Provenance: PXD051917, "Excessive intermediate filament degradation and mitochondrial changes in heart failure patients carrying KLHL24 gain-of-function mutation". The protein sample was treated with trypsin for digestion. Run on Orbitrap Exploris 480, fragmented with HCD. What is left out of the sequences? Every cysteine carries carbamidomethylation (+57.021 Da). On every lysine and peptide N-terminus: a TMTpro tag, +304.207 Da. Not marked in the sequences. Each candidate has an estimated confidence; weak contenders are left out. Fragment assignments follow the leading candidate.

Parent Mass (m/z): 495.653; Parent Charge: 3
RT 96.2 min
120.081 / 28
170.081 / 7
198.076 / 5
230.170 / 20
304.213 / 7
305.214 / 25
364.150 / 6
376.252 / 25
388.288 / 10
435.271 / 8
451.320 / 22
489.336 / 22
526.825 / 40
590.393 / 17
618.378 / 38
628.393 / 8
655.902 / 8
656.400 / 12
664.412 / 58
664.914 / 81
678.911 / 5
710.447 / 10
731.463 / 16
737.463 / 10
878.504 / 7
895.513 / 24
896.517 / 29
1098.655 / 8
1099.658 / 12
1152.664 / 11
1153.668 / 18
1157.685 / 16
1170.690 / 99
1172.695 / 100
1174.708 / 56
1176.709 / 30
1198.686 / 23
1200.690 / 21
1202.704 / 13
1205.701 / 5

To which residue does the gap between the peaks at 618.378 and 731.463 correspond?
Observed 113.085, residue mass 113.084, matched to leucine or isoleucine (L/I).

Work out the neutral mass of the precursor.
The calculation (m/z − 1.00728) × 3 returns 1483.937 Da.

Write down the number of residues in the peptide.
It contains 7 residues.

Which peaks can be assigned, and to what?
120.081,immonium F
304.213,y2²⁺
305.214,cleaved tag
376.252,b1
451.320,y1
489.336,b2
618.378,b3
731.463,b4
737.463,y3-NH3

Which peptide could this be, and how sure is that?
ALELFRK [secure, 99%]

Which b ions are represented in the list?
b1, b2, b3 and b4.

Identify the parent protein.
Myoglobin (MB, P02144), residues 135 to 141.